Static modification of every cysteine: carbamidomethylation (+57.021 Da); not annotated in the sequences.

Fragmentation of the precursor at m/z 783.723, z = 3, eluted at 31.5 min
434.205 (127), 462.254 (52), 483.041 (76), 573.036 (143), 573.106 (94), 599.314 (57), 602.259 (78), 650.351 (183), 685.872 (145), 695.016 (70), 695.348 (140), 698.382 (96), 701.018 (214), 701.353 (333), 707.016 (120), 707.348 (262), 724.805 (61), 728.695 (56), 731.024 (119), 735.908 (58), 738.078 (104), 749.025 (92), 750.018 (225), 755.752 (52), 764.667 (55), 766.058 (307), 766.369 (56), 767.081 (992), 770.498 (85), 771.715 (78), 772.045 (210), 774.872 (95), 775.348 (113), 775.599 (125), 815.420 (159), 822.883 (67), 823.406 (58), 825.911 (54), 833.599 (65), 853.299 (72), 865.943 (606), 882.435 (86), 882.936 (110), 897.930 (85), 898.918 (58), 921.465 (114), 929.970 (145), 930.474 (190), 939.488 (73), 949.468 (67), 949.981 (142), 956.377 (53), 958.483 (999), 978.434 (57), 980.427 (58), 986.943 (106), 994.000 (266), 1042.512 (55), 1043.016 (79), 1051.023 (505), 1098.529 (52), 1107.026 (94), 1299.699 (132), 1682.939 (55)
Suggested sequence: FTNAGQTCVAPDYILVHESVK (prob. 99%)
Mods: only the fixed ones | Chemical formula: C104H161N27O33S | Calculated monoisotopic mass: 2348.1471 Da | Matched intensity: 49% | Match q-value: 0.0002 | Measured neutral mass: 2348.147 Da
Assignments:
462.254 y4
599.314 y5
698.382 y6
1299.699 y11
650.351 y11^2
685.872 y12^2
815.420 y14^2
865.943 y15^2
929.970 y16^2
958.483 y17^2
994.000 y18^2
1051.023 y19^2
701.018 y19^3
434.205 b4
921.465 y16-NH3^2
949.468 y17-H2O^2
949.981 y17-NH3^2
1042.512 y19-NH3^2
602.259 b6-NH3
701.353 y19^3 13C
930.474 y16^2 13C
1043.016 y19-NH3^2 13C

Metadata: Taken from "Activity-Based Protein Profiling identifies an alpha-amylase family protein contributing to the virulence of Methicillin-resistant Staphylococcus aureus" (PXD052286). Sampled organism(s): Staphylococcus aureus. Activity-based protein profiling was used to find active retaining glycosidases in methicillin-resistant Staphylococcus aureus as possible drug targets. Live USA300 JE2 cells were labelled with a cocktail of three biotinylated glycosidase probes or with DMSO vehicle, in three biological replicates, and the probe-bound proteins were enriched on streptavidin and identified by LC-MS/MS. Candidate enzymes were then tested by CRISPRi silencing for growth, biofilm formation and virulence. Recorded for this sample: strain: USA300 JE2; material: cells; medium: tryptic soy agar with 100 mM MgCl2; time: 24 h growth; extract: streptavidin enrichment of probe-labelled proteins. Enzyme used for proteolysis: trypsin. Instrument: LTQ Orbitrap, CID.